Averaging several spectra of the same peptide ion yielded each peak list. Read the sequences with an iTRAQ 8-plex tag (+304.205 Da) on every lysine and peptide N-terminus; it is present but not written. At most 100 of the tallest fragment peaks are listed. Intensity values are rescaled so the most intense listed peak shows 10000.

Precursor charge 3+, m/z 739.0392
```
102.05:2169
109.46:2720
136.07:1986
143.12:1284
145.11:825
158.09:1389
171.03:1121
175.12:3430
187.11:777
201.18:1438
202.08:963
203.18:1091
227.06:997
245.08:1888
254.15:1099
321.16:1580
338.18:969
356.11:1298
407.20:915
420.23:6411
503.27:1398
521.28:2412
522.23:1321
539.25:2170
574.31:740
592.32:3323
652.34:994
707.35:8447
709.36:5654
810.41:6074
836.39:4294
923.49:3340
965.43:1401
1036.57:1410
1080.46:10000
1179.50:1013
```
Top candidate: DTADEEDVLLTGINSYR - very strong, 99%
Modified residues: only the fixed ones
Elemental formula: C87[13C]7H151N24[15N]O36
Share of listed intensity explained: 86%
Backbone bonds with an ion: 15 of 16
Protein: Uncharacterized GPI-anchored protein At5g19250 (At5g19250, P59833)
Residues the ladder does not order: N14-S15
Marked peaks:
1080.46: b7
707.35: b4
420.23: b1
810.41: y7
709.36: y6
836.39: b5
175.12: y1
923.49: y8
592.32: b3
521.28: b2
539.25: y4
102.05: imm E
136.07: imm Y
245.08: internal-DE
321.16: y2-NH3
1036.57: y9
965.43: b6
503.27: b2-H2O
158.09: y1-NH3
522.23: y4-NH3
227.06: internal-DE-H2O
652.34: y5
338.18: y2
202.08: internal-NS
407.20: y3-H2O
574.31: b3-H2O

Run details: Organism of origin: Arabidopsis thaliana. Tandem mass spectra were obtained by HCD.